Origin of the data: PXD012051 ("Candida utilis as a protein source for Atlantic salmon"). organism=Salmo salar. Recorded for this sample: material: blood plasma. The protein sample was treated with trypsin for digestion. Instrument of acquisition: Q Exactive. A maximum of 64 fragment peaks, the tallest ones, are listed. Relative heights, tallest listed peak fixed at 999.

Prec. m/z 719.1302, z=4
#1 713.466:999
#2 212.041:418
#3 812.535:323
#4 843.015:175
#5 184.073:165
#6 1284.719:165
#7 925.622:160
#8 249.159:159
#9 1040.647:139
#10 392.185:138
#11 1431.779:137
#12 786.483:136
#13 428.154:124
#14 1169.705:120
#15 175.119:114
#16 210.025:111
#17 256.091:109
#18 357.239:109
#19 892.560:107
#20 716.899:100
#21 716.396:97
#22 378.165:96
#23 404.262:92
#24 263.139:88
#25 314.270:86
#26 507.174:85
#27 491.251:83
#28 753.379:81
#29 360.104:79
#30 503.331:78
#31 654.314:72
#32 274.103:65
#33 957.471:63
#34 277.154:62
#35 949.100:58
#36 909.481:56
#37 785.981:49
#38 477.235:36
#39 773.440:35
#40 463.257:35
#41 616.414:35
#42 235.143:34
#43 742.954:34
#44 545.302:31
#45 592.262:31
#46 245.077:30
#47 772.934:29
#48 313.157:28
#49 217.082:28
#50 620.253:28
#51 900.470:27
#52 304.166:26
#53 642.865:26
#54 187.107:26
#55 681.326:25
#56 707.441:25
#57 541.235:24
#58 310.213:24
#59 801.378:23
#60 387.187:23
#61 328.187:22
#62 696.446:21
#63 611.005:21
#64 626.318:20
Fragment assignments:
- 175.119: y1 +R
- 404.262: y3 +TK
- 503.331: y4 +V
- 616.414: y5 +L
- 713.466: y6 +P
- 357.239: y6 2+
- 812.535: y7 +V
- 925.622: y8 +I
- 1040.647: y9 +D
- 1284.719: y11 +DE
- 642.865: y11 2+
- 1431.779: y12 +F
- 716.396: y12 2+
- 772.934: y13 2+ +I
- 909.481: y16 2+ +GSE
- 277.154: b2 +YL
- 392.185: b3 +D
- 491.251: b4 +V
- 654.314: b5 +Y
- 753.379: b6 +V
- 957.471: b8 +FG
- 696.446: y6-NH3
- 249.159: a2
- 463.257: a4
- 626.318: a5
- 217.082: int SE
- 235.143: int VY-CO
- 245.077: int DE
- 256.091: int GSE-H2O
- 263.139: int VY
- 274.103: int GSE
- 304.166: int VFG
- 310.213: int IVP
- 328.187: int LDV
- 360.104: int DED
- 378.165: int DVY
- 387.187: int GSEI
- 477.235: int DVYV
- 507.174: int FDED
- 716.899: y12 2+ isotope
- 773.440: y13 2+ isotope
Peptide call: YLDVYVFGVGSEIFDEDIVPLVTKR
Assignment confidence: 99%
Modifications: none | Mass error: +0.6 ppm | Bond coverage: 18 of 24 | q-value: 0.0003 | Protein match: C3/C5 convertase (LOC106563698, A0A1S3L2E5) | Position in protein: 414-438 | Protein's organism: Salmo salar | Precursor neutral mass: 2872.492 Da | Residues the ladder does not order: Y1-L2, F7-G8, G10-E12, D15-E16, T23-K24